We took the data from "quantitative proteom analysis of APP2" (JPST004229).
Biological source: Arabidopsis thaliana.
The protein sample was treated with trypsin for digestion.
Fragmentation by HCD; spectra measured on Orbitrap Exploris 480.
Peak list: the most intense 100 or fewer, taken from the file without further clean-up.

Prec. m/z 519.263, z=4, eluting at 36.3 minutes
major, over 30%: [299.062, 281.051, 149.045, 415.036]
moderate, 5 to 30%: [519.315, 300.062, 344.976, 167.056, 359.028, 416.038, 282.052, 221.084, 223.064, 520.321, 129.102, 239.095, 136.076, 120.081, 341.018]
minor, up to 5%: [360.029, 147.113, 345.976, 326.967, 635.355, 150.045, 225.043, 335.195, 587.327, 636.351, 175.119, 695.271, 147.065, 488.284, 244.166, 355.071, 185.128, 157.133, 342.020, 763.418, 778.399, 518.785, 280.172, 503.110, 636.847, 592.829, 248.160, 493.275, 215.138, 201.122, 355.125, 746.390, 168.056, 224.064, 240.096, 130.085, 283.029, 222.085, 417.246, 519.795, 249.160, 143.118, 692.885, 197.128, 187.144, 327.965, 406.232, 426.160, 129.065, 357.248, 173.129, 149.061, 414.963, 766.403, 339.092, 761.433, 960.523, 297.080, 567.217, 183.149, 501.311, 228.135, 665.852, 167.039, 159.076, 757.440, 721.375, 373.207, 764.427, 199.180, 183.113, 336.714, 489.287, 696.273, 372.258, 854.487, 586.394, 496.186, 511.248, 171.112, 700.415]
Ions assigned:
mz,ion
147.113,y1 +K
357.248,y3 +PL
592.829,y11^2+
692.885,y13^2+ +LS
766.403,y14^2+ +M[Oxidation]
129.102,y1-H2O
130.085,y1-NH3
336.714,y6-NH3^2+
355.125,b4-H2O
426.160,b5-H2O
159.076,a2
120.081,imm. F
Rank 1: EGADAVM[Oxidation]LSGETAHGKFPLK
ID confidence: low